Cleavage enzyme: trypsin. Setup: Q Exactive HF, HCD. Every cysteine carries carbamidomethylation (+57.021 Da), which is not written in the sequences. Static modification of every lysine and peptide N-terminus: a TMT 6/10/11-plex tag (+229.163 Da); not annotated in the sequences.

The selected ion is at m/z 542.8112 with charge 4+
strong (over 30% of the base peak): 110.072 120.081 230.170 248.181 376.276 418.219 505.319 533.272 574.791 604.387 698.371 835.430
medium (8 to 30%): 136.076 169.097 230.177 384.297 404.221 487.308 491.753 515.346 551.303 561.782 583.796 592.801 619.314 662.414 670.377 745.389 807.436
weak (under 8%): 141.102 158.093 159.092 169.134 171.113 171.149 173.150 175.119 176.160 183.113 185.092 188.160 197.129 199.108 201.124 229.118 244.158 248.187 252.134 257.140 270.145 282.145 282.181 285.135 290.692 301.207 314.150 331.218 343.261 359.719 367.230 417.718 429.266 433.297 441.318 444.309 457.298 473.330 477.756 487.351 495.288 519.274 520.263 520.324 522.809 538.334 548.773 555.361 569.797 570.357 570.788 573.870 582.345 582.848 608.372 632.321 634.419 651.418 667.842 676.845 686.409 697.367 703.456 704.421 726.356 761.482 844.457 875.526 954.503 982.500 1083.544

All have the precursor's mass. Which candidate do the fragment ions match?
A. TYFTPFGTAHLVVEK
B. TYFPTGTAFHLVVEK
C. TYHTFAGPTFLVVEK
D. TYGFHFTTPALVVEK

D fits best. b and y ions matched: 6 for A, 6 for B, 6 for C and 14 for D.

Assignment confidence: very strong, 99%
Fragment assignments:
mz,ion
110.072,imm. H
120.081,imm. F
136.076,imm. Y
141.102,internal PA-CO
169.097,internal PA
171.113,internal TP-CO
199.108,internal TP
201.124,internal VE-CO
229.118,internal VE
230.170,tag ion
244.158,y2-H2O++
252.134,internal TPA-H2O
257.140,internal FH-CO
270.145,internal TPA
282.181,internal PAL
285.135,internal FH
331.218,b1
376.276,y1
418.219,b5++
487.308,y2-H2O
491.753,b6++
505.319,y2
533.272,b7-H2O++
551.303,b3
583.796,b8-H2O++
592.801,b8++
604.387,y3
632.321,b9-H2O++
667.842,b10-H2O++
670.377,a4
676.845,b10++
698.371,b4
703.456,y4
807.436,a5
835.430,b5
954.503,a6
982.500,b6
1083.544,b7